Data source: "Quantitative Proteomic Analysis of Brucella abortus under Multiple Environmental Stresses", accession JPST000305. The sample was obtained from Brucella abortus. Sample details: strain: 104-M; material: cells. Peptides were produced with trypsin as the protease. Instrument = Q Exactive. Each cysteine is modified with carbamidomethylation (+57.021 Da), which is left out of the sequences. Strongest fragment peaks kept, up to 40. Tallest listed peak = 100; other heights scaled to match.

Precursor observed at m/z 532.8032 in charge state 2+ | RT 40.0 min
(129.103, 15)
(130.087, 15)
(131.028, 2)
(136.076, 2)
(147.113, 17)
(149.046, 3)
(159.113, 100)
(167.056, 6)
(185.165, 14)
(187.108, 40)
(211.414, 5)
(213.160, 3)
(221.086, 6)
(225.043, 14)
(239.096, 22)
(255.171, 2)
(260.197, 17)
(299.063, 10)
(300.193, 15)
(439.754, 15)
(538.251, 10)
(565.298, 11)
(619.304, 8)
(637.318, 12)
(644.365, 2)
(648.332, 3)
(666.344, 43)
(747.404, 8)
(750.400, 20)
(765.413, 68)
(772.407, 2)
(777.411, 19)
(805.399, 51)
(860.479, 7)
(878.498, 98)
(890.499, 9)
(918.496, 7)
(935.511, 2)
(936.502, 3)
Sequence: SVIVTGPELK and a sodium ion in place of a proton (+21.982 Da), position not fixed by the fragments
Probability correct: 90%
From protein: DNA-directed RNA polymerase subunit beta' (rpoC, Q57CP9)
Organism: Brucella abortus
Assignments: [(129.10, "y1-H2O"), (130.09, "y1-NH3"), (147.11, "y1"), (159.11, "a2"), (185.17, "VI-CO internal"), (187.11, "b2"), (213.16, "VI internal"), (260.20, "y2"), (300.19, "b3"), (439.75, "y8++"), (565.30, "y5"), (648.33, "y6-H2O"), (666.34, "y6"), (747.40, "y7-H2O"), (765.41, "y7"), (860.48, "y8-H2O"), (878.50, "y8"), (890.50, "a9"), (918.50, "b9")]